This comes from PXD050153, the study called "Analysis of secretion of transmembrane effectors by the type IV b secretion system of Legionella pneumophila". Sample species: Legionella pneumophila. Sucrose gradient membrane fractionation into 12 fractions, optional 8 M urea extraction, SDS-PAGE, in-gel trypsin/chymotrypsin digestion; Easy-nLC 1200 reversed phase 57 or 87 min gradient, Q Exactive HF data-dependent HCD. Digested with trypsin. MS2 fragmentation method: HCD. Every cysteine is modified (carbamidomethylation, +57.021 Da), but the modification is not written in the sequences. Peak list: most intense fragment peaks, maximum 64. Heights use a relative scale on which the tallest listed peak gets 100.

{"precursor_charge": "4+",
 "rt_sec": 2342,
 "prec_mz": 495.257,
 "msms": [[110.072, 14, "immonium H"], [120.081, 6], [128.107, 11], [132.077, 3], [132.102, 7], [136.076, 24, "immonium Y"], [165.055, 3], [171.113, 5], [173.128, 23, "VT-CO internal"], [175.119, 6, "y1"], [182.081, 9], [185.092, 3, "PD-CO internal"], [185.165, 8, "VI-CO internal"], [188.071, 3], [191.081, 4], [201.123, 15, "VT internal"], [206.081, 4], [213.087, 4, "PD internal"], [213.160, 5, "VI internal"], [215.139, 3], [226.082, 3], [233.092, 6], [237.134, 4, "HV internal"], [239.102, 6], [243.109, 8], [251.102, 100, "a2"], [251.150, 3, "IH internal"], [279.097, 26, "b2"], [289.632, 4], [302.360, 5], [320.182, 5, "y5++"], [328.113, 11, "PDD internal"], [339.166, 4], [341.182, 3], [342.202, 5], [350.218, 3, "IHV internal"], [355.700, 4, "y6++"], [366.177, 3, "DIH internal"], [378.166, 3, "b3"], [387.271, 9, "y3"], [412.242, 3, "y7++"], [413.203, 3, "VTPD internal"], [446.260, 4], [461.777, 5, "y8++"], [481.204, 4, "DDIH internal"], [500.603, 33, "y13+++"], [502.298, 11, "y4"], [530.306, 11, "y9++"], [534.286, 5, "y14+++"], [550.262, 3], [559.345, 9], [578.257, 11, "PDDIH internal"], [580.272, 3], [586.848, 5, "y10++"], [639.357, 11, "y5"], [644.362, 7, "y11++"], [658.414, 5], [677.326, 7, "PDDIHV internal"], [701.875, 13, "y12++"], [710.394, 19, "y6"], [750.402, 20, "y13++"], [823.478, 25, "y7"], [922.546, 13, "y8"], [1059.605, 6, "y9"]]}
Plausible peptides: {"DYVTPDDIHVIAHDVLR": 0.99}
Monoisotopic mass: 1976.9956 Da | Share of listed intensity explained: 80% | Cleavages seen: 14 of 16 | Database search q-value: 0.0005 | Measured neutral mass: 1976.999 Da